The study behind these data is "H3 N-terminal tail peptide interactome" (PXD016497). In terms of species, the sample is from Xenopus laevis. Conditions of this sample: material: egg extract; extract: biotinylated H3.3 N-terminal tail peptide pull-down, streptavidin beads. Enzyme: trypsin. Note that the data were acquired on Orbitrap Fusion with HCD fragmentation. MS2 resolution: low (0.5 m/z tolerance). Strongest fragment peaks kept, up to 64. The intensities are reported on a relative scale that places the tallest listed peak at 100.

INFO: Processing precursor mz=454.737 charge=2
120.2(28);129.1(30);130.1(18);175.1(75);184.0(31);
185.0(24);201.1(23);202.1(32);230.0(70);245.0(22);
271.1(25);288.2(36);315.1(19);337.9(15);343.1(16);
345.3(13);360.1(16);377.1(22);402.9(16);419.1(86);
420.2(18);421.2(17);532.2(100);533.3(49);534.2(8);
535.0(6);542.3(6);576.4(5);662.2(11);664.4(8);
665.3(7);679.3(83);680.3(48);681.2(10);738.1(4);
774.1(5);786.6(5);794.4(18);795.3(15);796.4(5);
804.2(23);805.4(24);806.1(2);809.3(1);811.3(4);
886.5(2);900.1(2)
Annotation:
| m/z | ion |
|---|---|
| 175.1 | y1 |
| 288.2 | y2 |
| 419.1 | y3 |
| 532.2 | y4 |
| 679.3 | y5 |
| 794.4 | y6 |
| 230.0 | b2 |
| 377.1 | b3 |
| 271.1 | y2-NH3 |
| 662.2 | y5-NH3 |
| 360.1 | b3-NH3 |
| 202.1 | a2 |
| 120.2 | imm(F) |
| 420.2 | y3 iso1 |
| 680.3 | y5 iso1 |
ID: NDFLMLR
Confidence in the match: 99%
Modified residues: none | Formula: C40H65N11O11S | Theoretical neutral mass: 907.4586 Da | Intensity explained: 61% | Species: Xenopus laevis | Observed mass: 907.459 Da | Order not shown by the fragments: none